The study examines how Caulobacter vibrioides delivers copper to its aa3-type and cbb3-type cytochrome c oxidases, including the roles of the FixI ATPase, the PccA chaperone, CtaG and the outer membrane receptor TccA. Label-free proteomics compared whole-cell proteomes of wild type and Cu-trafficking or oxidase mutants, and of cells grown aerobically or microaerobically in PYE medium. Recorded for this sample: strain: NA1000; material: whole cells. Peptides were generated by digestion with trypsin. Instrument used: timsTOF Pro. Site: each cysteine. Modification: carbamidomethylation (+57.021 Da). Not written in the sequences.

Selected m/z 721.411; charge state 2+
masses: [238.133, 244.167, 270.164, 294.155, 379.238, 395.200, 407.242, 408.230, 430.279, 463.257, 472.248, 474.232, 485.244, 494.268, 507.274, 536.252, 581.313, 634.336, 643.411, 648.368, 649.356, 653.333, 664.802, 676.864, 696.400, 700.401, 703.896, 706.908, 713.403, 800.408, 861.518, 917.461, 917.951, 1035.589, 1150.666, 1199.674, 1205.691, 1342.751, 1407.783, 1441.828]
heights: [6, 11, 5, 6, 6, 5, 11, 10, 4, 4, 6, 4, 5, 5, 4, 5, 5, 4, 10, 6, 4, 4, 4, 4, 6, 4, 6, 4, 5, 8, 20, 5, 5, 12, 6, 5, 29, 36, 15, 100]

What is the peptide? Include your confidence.
VHGLSSAFLTGKPK - 0.99

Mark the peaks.
244.167 = y2; 294.155 = b3; 407.242 = b4; 494.268 = b5; 507.274 = b10++; 581.313 = b6; 634.336 = b7-H2O; 643.411 = y6; 648.368 = b13++; 861.518 = y8; 1035.589 = y10; 1205.691 = y12; 1342.751 = y13; 1441.828 = p